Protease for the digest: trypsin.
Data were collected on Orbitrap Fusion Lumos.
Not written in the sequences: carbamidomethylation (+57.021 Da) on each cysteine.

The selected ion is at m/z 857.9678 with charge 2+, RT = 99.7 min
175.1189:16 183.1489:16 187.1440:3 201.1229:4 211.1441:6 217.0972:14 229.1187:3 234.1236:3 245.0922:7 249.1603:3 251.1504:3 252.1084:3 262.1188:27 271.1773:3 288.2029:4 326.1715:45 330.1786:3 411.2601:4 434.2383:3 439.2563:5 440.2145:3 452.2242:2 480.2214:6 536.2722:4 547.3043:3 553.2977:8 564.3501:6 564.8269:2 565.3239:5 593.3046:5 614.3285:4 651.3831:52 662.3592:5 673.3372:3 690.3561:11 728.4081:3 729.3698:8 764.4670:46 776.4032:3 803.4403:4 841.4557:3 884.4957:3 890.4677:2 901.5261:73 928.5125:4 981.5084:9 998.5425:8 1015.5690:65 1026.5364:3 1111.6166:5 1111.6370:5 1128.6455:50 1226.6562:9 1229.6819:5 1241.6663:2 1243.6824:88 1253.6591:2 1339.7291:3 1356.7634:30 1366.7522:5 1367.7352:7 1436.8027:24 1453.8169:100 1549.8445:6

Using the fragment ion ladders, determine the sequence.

Precursor m/z 857.9678, charge 2+, neutral mass 1713.921 Da.

y series from the C-terminal end, starting value H2O + H+ (19.018):
y1 175.1189: +156.1011 = R
y2 288.2029: +113.0840 = L/I
y4 564.3501: +276.1472 = maybe L/I + Y; order not shown
y5 651.3831: +87.0330 = S
y6 764.4670: +113.0839 = L/I
y7 901.5261: +137.0591 = H
y8 1015.5690: +114.0429 = N
y9 1128.6455: +113.0765 = L/I
y10 1243.6824: +115.0369 = D
y11 1356.7634: +113.0810 = L/I
y12 1453.8169: +97.0535 = P
Difference between MH+ and the last y ion: 261.11 = maybe F + N; order not shown

Partial sequence: (261.11 Da)PLDLNHLS(276.1472 Da)LR. Each L may be isoleucine.

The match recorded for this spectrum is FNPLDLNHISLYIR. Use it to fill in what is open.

- FN: calculated 261.111, observed 261.11
- LY: calculated 276.147, observed 276.1472
Total: 1713.920 Da calculated, 1713.921 Da from the precursor.

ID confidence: 99%
Peaks accounted for:
175.1189	y1
183.1489	PL-CO internal
201.1229	IS internal
211.1441	PL internal
229.1187	LD internal
234.1236	a2
245.0922	b2-NH3
251.1504	HI internal
252.1084	NH internal
262.1188	b2
271.1773	y2-NH3
288.2029	y2
326.1715	PLD internal
434.2383	y3-NH3
439.2563	PLDL internal
440.2145	NPLD internal
452.2242	NHIS internal
480.2214	DLNH internal
553.2977	PLDLN internal
564.3501	y4
564.8269	y9++
651.3831	y5
690.3561	PLDLNH internal
764.4670	y6
884.4957	y7-NH3
901.5261	y7
998.5425	y8-NH3
1015.5690	y8
1111.6166	y9-NH3
1128.6455	y9
1226.6562	y10-NH3
1243.6824	y10
1339.7291	y11-NH3
1356.7634	y11
1436.8027	y12-NH3
1453.8169	y12
1549.8445	y13-H2O